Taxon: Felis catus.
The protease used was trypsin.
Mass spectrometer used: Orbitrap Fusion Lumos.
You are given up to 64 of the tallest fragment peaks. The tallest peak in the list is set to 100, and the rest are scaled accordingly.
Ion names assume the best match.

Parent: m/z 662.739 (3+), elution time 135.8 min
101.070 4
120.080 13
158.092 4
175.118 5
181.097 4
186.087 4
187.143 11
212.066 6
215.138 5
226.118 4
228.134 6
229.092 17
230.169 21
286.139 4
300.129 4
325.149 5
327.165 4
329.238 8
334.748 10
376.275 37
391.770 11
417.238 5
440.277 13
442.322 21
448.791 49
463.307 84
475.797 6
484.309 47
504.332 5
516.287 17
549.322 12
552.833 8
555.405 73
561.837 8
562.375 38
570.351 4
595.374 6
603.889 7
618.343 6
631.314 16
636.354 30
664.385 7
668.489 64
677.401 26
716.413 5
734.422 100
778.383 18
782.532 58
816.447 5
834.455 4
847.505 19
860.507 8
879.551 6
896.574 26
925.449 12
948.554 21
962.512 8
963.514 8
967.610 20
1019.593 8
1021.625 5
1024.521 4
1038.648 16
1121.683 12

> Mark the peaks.
int NA-CO 158.092
int NA 186.087
int TL-CO 187.143
int TL 215.138
int IN 228.134
int NN 229.092
intact tag 230.169
int LGD 286.139
int NNA 300.129
b1 329.238
y1 376.275
b2 442.322
y2 463.307
b3 555.405
y3 562.375
b4 668.489
y4 677.401
y5 734.422
b5 782.532
y6 847.505
b6-NH3 879.551
b6 896.574
y7 948.554
b7 967.610
y8 1019.593
b8-NH3 1021.625
b8 1038.648
b9-H2O 1121.683

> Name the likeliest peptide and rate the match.
[+229.1629]-VLLINNAATLGDVSK[+229.1629] - 99%